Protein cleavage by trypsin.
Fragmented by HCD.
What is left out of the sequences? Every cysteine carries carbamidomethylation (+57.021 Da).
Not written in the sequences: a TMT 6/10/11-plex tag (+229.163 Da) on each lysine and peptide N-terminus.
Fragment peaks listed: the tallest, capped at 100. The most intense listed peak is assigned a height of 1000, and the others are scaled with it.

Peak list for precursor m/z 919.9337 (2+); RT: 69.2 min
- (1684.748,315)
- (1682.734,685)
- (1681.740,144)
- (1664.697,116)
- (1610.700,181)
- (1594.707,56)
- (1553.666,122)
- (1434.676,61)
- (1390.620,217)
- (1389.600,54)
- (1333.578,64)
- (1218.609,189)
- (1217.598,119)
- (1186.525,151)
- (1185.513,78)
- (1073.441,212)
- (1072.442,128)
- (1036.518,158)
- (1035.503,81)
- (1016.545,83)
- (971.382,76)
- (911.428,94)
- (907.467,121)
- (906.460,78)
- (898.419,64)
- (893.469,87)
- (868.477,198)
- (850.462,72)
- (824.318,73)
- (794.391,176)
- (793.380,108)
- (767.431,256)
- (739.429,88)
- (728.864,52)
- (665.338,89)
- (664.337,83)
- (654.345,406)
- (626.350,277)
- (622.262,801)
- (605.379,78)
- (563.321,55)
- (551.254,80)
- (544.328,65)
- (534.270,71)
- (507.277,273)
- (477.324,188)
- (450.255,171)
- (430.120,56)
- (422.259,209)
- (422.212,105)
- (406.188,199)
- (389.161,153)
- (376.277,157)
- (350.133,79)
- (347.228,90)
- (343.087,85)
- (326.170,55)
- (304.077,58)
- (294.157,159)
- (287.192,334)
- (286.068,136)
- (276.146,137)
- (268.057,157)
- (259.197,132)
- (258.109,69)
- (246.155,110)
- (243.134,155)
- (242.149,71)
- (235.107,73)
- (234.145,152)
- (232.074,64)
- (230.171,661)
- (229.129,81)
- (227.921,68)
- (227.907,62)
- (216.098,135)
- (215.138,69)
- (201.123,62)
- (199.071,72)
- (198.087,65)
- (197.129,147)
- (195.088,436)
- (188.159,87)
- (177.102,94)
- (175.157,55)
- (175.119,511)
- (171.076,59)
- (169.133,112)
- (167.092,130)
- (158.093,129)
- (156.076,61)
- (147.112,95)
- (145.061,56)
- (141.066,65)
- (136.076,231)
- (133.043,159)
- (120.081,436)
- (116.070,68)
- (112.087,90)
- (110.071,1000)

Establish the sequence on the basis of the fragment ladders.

For the precursor at m/z 919.9337 in charge state 2+, the neutral mass is 1837.853 Da.

y series, read from the C-terminus, beginning at water plus a proton (19.018):
y1 175.119: +156.101 = R
y2 246.155: +71.036 = A
y3 406.188: +160.033 = C(+57.02)
y5 622.262: +216.074 = a gap that fits D + T, or E + S (order open)
y7 824.318: +202.056 = a gap that fits D + S (order open)
y8 971.382: +147.064 = F
y9 1072.442: +101.060 = T
y10 1185.513: +113.071 = L/I
y12 1389.600: +204.087 = a gap that fits F + G (order open)
The gap from the last y ion to the whole peptide (MH+) is 449.26, which corresponds to a gap that fits G + Y, after taking off the terminal +229.16 (order open)

b series (read from the N-terminus; start 1.007, a proton):
b1 287.192: +286.185 = G with the terminal +229.16
b2 450.255: +163.063 = Y
b3 507.277: +57.022 = G
b4 654.345: +147.068 = F
b5 767.431: +113.086 = L/I
b6 868.477: +101.046 = T
b? 1217.598: +349.121 = a gap (residues unknown)

That gives GYGFLTF<gap 202.056><gap 216.074>CAR; these steps do not settle the rest. L stands for leucine or isoleucine, which have the same mass.

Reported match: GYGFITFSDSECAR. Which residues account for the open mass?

Gap 202.056 -> SD (202.059)
Gap 216.074 -> SE (216.075)
The whole peptide comes to 1837.851 Da, against 1837.853 measured.

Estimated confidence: high, 99%
Matched peaks:
m/z 175.119: y1
m/z 246.155: y2
m/z 406.188: y3
m/z 622.262: y5
m/z 824.318: y7
m/z 971.382: y8
m/z 1072.442: y9
m/z 1185.513: y10
m/z 1389.600: y12
m/z 287.192: b1
m/z 450.255: b2
m/z 507.277: b3
m/z 654.345: b4
m/z 767.431: b5
m/z 868.477: b6
m/z 1217.598: b9
m/z 158.093: y1-NH3
m/z 229.129: y2-NH3
m/z 389.161: y3-NH3
m/z 850.462: b6-H2O
m/z 259.197: a1
m/z 422.259: a2
m/z 626.350: a4
m/z 739.429: a5
m/z 911.428: parent-NH3++
m/z 350.133: int FSD
m/z 112.087: Imm-R-NH3
m/z 120.081: Imm-F
m/z 133.043: Imm-C(cam)
m/z 136.076: Imm-Y
m/z 230.171: cleaved tag